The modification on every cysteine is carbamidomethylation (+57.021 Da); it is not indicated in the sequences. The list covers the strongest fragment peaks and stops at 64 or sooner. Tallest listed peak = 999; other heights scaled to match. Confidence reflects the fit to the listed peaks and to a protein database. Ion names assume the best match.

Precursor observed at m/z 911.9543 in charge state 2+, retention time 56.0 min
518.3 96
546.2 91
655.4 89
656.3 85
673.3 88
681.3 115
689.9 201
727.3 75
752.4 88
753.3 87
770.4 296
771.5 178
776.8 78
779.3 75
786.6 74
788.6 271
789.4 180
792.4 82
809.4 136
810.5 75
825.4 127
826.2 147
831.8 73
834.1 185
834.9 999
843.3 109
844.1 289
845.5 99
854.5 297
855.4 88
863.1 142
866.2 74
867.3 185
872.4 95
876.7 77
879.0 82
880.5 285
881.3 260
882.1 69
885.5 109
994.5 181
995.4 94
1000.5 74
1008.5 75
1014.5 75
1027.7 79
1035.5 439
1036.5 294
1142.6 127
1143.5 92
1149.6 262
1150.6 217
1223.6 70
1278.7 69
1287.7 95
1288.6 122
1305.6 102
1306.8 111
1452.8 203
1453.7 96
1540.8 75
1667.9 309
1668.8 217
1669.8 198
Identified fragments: 1035.5: y(8), 1667.9: b(14), 854.5: y(14)^2, 770.4: b(7)-H2O, 1036.5: y(8) 13C, 1149.6: y(9), 1150.6: y(9) 13C, 1668.8: b(14) 13C, 1452.8: b(12), 689.9: y(11)^2, 771.5: b(7)-H2O 13C, 809.4: y(6), 1142.6: b(10), 1288.6: b(11)-NH3, 681.3: y(5), 885.5: b(8), 1305.6: b(11), 518.3: y(4) or a(5), 1453.7: b(12) 13C, 1287.7: b(11)-H2O, 1143.5: b(10) 13C, 546.2: b(5), 792.4: y(6)-NH3, 1014.5: b(9), 810.5: y(6) 13C
Top candidate: DTIDTKNPEKYFSKH [firm, 99%]
Bonds covered: 11 of 14
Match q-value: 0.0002
Protein: Peroxiredoxin tpx1 (tpx1, O74887)
Protein positions: 178-192
Order not fixed by the main ion series: T2-D4, S13-K14

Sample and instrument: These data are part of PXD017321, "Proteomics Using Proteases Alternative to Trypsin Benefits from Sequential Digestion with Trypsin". Sample source (organism): Schizosaccharomyces pombe OY26. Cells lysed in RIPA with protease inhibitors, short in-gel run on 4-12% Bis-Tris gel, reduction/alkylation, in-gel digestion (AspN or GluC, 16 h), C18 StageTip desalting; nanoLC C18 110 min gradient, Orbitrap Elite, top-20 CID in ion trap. Experimental condition: strain: oy26; material: whole cell lysate; extract: in-gel digest with AspN. Cleaved with Asp-N. Note that the data were acquired on LTQ Orbitrap Elite with CID fragmentation. Fragment masses are of low resolution, good to about 0.5 m/z.